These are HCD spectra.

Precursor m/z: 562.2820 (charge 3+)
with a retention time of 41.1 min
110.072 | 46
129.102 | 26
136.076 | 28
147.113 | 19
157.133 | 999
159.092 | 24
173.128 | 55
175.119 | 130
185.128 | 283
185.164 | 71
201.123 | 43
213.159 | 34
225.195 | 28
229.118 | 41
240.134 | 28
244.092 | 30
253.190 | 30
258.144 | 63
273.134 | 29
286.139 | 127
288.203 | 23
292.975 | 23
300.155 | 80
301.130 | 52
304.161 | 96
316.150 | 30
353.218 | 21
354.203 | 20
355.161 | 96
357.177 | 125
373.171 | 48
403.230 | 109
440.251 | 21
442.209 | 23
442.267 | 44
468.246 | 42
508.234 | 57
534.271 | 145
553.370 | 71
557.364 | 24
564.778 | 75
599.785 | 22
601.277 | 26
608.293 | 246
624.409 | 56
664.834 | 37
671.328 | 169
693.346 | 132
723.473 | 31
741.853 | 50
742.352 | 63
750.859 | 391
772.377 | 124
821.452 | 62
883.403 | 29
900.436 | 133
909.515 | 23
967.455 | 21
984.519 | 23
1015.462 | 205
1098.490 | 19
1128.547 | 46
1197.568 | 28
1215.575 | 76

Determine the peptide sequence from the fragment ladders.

The precursor m/z of 562.2820 at charge 3+ translates to a neutral mass of 1683.824 Da.

Starting from water plus a proton (19.018), the y series reads from the C-terminus:
y1 175.119: +156.101 = R
y2 304.161: +129.042 = E
y3 403.230: +99.069 = V
y4 534.271: +131.041 = M
y5 671.328: +137.057 = H
y6 772.377: +101.049 = T
y7 900.436: +128.059 = Q
y8 1015.462: +115.026 = D
y9 1128.547: +113.085 = L/I
y10 1215.575: +87.028 = S
What remains between the final y ion and the whole peptide (MH+)? 469.26 = residues not identified by this step

b ladder from the N-terminus, baseline proton = 1.007:
b2 185.128: +184.121 = tentatively A + L/I, order unknown
b3 300.155: +115.027 = D
b4 357.177: +57.022 = G

From b 357.177, y 1215.575 and the neutral mass: 113.09 = L/I

Sequence with mass gaps: {184.121}DGLSLDQTHMVER. Any L could be I.

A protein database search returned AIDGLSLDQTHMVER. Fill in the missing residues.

Gap 184.121 -> AI (184.121)
Whole peptide: calculated 1683.825 Da, measured 1683.824.

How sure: secure
Peak identities: 157.133 (a2), 750.859 (y13(2+)), 185.128 (b2), 608.293 (y10(2+)), 1015.462 (y8), 671.328 (y5), 534.271 (y4), 900.436 (y7), 693.346 (y12(2+)), 175.119 (y1), 286.139 (IDG internal), 357.177 (b4), 772.377 (y6), 403.230 (y3), 304.161 (y2), 300.155 (b3), 1215.575 (y10), 564.778 (y9(2+)), 258.144 (GLS internal), 742.352 (y13-NH3(2+)), 508.234 (y8(2+)), 173.128 (LS-CO internal), 741.853 (y13-H2O(2+)), 373.171 (DGLS internal), 110.072 (Imm-H), 1128.547 (y9), 201.123 (LS internal), 229.118 (ID internal), 664.834 (y11(2+)), 244.092 (DQ internal), 316.150 (SLD internal), 883.403 (y7-NH3), 1197.568 (y10-H2O), 240.134 (GLS-H2O internal), 442.209 (y7-NH3(2+)), 599.785 (y10-NH3(2+))